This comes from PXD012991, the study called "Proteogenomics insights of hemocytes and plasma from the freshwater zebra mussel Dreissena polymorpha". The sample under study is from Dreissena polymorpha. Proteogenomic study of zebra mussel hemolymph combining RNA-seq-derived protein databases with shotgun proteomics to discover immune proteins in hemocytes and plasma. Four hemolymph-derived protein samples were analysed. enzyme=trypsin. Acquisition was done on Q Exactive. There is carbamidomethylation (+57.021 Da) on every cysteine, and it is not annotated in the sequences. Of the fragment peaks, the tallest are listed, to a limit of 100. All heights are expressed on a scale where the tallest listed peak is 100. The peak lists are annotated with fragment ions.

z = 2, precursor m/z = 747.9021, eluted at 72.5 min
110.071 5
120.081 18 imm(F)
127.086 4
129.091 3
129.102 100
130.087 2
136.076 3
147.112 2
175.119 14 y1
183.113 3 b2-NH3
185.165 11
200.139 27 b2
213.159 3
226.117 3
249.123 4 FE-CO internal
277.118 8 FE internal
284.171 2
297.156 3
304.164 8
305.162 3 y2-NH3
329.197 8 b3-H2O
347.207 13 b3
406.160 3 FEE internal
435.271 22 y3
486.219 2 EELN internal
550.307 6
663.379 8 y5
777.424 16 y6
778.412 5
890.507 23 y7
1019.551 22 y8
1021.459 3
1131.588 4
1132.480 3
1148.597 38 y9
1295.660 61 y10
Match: AKFEELNIDLFR - confident, 99%
Mods: none
Molecular formula: C69H107N17O20
Calculated monoisotopic mass: 1493.7878 Da
Precursor error: +1.2 ppm
Matched intensity: 63%
Backbone bonds with an ion: 8 of 11
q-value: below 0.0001
Source protein: Uncharacterized protein (DPMN_156142, A0A9D4FP92)
Position in protein: 385-396
Measured neutral mass: 1493.790 Da
Residues whose order the peaks leave open: A1-K2, I8-D9, L10-F11